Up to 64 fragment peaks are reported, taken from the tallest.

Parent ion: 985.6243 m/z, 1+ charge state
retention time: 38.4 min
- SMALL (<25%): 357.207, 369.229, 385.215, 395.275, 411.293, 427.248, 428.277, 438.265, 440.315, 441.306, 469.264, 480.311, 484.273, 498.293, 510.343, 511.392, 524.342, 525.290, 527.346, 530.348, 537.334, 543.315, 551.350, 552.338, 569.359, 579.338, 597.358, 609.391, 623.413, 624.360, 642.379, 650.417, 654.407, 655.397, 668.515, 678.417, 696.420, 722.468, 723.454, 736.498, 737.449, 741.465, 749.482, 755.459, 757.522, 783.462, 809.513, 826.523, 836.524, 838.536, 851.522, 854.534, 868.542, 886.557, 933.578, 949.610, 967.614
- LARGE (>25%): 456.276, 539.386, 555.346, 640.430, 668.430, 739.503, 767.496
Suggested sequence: VEKVVLVSL (confident)
Mods: none | Calculated mass: 984.6219 Da | Mass error: -5.0 ppm | Intensity explained: 68% | Cleavages seen: 8 of 8 | Species: Homo sapiens | Order taken from the database: none
Fragment ions: b3 357.207; int VVLV 411.293; a4 428.277; b4-H2O 438.265; int KVVL 440.315; b4 456.276; a5 527.346; y5 530.348; b5-H2O 537.334; b5 555.346; a6 640.430; b6-H2O 650.417; b6 668.430; y7-H2O 739.503; b7-H2O 749.482; y7 757.522; b7 767.496; a8 826.523; b8-H2O 836.524; b8 854.534; y8-H2O 868.542; y8 886.557; parent-H2O 967.614

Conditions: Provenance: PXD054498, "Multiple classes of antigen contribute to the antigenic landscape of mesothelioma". Sample: Homo sapiens. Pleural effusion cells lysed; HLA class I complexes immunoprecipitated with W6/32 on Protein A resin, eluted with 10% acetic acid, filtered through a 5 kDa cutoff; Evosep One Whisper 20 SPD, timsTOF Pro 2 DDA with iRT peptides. Conditions of this sample: material: pleural effusion cells; clinical group: epithelioid malignant pleural mesothelioma; extract: HLA class I peptides (W6/32 immunoprecipitation). No protease was used to prepare these peptides. Instrument used: Bruker Daltonics timsTOF series.